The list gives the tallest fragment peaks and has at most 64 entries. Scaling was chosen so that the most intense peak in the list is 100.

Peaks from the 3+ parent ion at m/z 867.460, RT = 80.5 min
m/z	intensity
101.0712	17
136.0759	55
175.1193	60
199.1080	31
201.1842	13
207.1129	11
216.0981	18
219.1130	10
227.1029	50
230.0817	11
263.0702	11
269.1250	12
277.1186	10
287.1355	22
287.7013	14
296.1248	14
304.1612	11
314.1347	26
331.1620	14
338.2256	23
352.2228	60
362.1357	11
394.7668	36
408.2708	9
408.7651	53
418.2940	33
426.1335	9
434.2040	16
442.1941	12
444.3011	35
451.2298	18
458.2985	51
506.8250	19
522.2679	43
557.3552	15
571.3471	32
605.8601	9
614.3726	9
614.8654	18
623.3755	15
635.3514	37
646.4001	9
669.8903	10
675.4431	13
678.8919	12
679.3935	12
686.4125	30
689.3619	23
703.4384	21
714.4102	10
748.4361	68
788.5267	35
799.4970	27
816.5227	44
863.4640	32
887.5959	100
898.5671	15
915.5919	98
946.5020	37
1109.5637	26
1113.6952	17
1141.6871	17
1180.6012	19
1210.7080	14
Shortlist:
1) [iTRAQ8plex]-IRELVPESQAYM[Oxidation]DLLAFER: 99%
Theoretical neutral mass: 2599.3623 Da; Bond coverage: 17 of 18; Residues the ladder does not order: Y11-M12
Identified fragments:
mz,ion
175.1193,y1
304.1612,y2
451.2298,y3
522.2679,y4
635.3514,y5
748.4361,y6
863.4640,y7
418.2940,b1
287.7013,b2^2
703.4384,b3
352.2228,b3^2
816.5227,b4
408.7651,b4^2
915.5919,b5
458.2985,b5^2
506.8250,b6^2
1141.6871,b7
571.3471,b7^2
614.8654,b8^2
678.8919,b9^2
714.4102,b10^2
287.1355,y2-NH3
434.2040,y3-NH3
946.5020,y8-CH4SO
1109.5637,y9-CH4SO
1180.6012,y10-CH4SO
686.4125,b3-NH3
799.4970,b4-NH3
898.5671,b5-NH3
1210.7080,b8-H2O
605.8601,b8-H2O^2
669.8903,b9-H2O^2
675.4431,a3
788.5267,a4
887.5959,a5
1113.6952,a7
199.1080,int(PE-CO)
216.0981,int(SQ)
219.1130,int(AF)
227.1029,int(PE)
263.0702,int(M[Oxidation]D)
277.1186,int(FE)
296.1248,int(PES-H2O)
314.1347,int(PES)
426.1335,int(YM[Oxidation]D)
442.1941,int(PESQ)
101.0712,imm. Q
136.0759,imm. Y
679.3935,b9^2 13C

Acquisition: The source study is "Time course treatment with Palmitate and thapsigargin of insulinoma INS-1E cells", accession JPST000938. The sample material stems from Rattus rattus. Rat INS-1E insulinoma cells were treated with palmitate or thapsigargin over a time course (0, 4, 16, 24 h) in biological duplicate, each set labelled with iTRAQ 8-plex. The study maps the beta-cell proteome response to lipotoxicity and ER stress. Proteolysis: trypsin. Peptides were fragmented with HCD and the spectra were recorded on LTQ Orbitrap Velos.